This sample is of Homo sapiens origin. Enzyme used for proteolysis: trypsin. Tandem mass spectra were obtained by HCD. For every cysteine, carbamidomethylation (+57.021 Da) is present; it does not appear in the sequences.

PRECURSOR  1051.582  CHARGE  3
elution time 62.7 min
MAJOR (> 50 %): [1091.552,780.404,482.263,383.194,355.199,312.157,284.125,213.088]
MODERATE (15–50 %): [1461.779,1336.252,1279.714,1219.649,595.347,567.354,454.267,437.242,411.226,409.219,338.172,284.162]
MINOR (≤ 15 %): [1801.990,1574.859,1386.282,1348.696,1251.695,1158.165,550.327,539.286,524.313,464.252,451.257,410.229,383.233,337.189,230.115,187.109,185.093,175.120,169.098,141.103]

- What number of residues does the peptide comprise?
  30 residues.

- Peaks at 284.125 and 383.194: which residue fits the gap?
  The separation is 99.069, consistent with valine (V) at residue mass 99.068.

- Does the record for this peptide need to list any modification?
  Nope.

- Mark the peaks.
  213.088 int(PD); 312.157 int(PDV); 284.125 b3+; 780.404 y6+; 1091.552 y9+; 482.263 b5+; 355.199 a4+; 383.194 b4+; 454.267 a5+; 411.226 int(PDVV); 409.219 y3+; 1219.649 y10+; 595.347 b6+; 1461.779 y12+; 567.354 a6+; 1336.252 y25++; 1801.990 y16+; 1348.696 y11+; 524.313 int(PDVVI); 141.103 a2+; 169.098 b2+; 185.093 int(PD-CO); 1574.859 y13+; 175.120 y1+; 1158.165 y21++; 464.252 b5-H2O+

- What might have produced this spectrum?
  APDVVIGADTIVTVGGLILEKPVDKQDAYR
Confidence in the match: firm, 99%

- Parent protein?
  Probable bifunctional dTTP/UTP pyrophosphatase/methyltransferase protein (ASMTL, O95671), residues 80 to 109.

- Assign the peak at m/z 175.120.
  m/z 175.120 is labelled y1+, which refers to the last residue (R), charge 1+.

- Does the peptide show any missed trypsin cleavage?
  The number of missed sites is 1: after K25.

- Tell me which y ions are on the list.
  y1, y3, y6, y9, y10, y11, y12, y13, y16, y21 and y25.